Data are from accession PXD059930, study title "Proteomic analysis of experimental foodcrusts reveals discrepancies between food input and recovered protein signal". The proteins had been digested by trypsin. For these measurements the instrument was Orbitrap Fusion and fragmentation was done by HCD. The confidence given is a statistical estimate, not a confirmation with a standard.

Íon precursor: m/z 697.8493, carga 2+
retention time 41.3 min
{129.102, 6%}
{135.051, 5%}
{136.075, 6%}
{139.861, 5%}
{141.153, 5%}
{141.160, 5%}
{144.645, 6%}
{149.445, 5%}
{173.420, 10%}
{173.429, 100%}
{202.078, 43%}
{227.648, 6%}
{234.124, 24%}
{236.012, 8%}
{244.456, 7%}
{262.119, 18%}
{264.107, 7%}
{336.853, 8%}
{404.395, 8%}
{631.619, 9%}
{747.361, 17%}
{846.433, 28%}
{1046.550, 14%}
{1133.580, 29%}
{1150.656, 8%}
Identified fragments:
* 1133.580 = y11
* 846.433 = y8
* 234.124 = a2
* 262.119 = b2
* 747.361 = y7
* 1046.550 = y10
Interpretation: NFSSIVSAVEEGR
Estimated confidence: 90%
Alternatives: none
Modified residues: none
Calculated mass: 1393.6838 Da
Bond coverage: 4 of 12
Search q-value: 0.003
Source protein: Calcium-transporting ATPase (atp2a1l, A0A1S3NFL1)
Position in protein: 737-749
Taxon: Salmo salar
Residues the ladder does not order: N1-F2, S4-I5, S7-R13